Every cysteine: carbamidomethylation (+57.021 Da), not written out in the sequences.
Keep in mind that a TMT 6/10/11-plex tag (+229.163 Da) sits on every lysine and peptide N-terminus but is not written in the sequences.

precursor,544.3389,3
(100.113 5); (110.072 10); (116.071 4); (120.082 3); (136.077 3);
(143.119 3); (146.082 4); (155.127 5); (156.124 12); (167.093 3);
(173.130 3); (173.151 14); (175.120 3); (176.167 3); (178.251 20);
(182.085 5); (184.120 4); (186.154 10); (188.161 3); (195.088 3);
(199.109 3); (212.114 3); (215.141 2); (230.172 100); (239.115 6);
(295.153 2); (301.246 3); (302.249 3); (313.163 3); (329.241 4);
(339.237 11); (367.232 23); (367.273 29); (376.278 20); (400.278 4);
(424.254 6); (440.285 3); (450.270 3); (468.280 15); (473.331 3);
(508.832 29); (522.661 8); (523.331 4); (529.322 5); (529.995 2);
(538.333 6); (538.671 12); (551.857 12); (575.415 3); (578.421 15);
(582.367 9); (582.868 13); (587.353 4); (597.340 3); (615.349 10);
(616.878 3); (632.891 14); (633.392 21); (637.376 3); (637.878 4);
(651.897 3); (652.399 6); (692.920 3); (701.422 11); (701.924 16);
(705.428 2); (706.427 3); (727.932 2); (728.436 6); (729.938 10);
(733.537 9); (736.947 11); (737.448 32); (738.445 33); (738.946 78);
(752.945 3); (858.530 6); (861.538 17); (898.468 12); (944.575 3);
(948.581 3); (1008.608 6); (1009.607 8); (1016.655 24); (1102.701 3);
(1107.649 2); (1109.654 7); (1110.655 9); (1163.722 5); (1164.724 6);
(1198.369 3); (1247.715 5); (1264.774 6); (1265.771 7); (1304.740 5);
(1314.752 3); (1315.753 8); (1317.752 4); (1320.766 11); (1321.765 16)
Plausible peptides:
1. HTFPADKK (confidence 90%)
Modified residues: only the fixed ones | Molecular formula: C67[13C]12H126N15[15N]3O18 | Calculated monoisotopic mass: 1629.9811 Da | Mass error: +8.4 ppm | Explained intensity: 41% | Bonds covered: 5 of 7 | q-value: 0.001 | Protein match: Arylsulfotransferase (Dhaf_3734, B8FRJ0) | Taxon: Desulfitobacterium hafniense | Neutral mass: 1629.995 Da | Residues the ladder does not order: P4-D6
Fragment annotation:
m/z 110.072: immonium H
m/z 120.082: immonium F
m/z 184.120: b1²⁺
m/z 230.172: intact tag
m/z 339.237: a1
m/z 367.232: b1
m/z 367.273: y2²⁺
m/z 376.278: y1
m/z 440.285: a2
m/z 450.270: b2-H2O
m/z 468.280: b2
m/z 508.832: y5²⁺
m/z 538.333: prec-H2O³⁺
m/z 582.367: y6²⁺
m/z 587.353: a3
m/z 597.340: b3-H2O
m/z 615.349: b3
m/z 632.891: y7²⁺
m/z 633.392: y7²⁺ isotope
m/z 733.537: y2
m/z 898.468: b6
m/z 1016.655: y5
m/z 1163.722: y6
m/z 1164.724: y6 isotope
m/z 1264.774: y7
m/z 1265.771: y7 isotope

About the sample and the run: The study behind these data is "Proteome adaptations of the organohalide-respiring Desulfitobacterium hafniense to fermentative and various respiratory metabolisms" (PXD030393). Species sampled: Desulfitobacterium hafniense DCB-2. The sample: strain: DCB-2; material: cells; extract: OFF-Gel peptide fraction; fraction: 11. Digestion: trypsin. Setup: Orbitrap Fusion Lumos, HCD.